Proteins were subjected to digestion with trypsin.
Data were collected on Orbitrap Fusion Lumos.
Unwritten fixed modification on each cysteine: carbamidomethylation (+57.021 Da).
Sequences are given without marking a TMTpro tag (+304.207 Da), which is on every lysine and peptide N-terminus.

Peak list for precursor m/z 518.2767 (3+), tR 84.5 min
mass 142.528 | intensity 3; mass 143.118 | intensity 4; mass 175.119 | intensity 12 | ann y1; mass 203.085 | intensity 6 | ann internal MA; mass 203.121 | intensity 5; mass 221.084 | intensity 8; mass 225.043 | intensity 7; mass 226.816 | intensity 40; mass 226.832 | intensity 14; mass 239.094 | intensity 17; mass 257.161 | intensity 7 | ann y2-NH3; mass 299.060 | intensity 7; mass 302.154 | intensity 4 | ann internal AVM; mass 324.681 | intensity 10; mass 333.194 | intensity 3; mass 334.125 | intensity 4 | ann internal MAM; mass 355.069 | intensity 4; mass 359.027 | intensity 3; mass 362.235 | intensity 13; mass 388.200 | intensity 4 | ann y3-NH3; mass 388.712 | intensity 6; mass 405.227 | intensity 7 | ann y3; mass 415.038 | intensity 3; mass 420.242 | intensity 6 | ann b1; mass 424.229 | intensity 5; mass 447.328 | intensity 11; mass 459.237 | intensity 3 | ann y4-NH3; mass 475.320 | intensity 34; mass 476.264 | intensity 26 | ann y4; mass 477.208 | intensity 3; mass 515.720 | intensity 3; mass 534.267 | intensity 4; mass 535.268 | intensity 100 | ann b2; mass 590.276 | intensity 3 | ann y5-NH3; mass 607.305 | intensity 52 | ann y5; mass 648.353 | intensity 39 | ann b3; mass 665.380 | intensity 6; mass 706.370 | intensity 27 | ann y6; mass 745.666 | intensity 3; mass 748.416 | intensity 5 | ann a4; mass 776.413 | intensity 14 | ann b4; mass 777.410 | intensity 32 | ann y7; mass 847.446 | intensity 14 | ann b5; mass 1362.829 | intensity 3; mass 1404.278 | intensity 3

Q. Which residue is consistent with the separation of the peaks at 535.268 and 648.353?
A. The interval measures 113.085 and matches leucine or isoleucine (L/I), residue mass 113.084.

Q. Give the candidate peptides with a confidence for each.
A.
1. DDLQAVMAMVR (confidence 99%)

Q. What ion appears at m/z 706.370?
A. The peak at m/z 706.370 is the ion y6, which here means the last 6 residues (VMAMVR), charge 1+.

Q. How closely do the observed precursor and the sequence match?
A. The error is +0.6 ppm, given a calculated m/z of 518.2764.

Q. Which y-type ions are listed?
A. y1, y3, y4, y5, y6 and y7.